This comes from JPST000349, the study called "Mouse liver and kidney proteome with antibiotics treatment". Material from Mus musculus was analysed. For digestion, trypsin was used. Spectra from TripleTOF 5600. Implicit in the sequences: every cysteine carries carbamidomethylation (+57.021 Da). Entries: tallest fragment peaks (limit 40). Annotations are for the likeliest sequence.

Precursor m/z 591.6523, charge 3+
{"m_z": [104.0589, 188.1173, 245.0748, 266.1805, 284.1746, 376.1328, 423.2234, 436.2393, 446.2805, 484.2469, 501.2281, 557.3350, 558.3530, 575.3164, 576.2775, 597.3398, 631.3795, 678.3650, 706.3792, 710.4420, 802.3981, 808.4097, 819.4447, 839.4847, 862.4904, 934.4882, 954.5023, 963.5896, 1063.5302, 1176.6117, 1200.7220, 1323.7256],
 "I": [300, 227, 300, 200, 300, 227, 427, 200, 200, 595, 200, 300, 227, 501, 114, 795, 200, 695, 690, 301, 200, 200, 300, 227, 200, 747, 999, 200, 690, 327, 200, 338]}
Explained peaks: 284.17 y2 +HK, 484.25 y4 +AE, 597.34 y5 +L, 839.48 y7 +EL, 954.50 y8 +D, 706.38 b6, 819.44 b7 +L, 934.49 b8 +D, 1063.53 b9 +E, 1176.61 b10 +L
Call: RAFVTMLDELLAEHK [confident, 99%]
Modifications: none | Elemental formula: C79H129N21O23S | Error: +3.4 ppm | From protein: Cytochrome P450 (Cyp2d22, Q9JKY7) | Precursor neutral mass: 1771.935 Da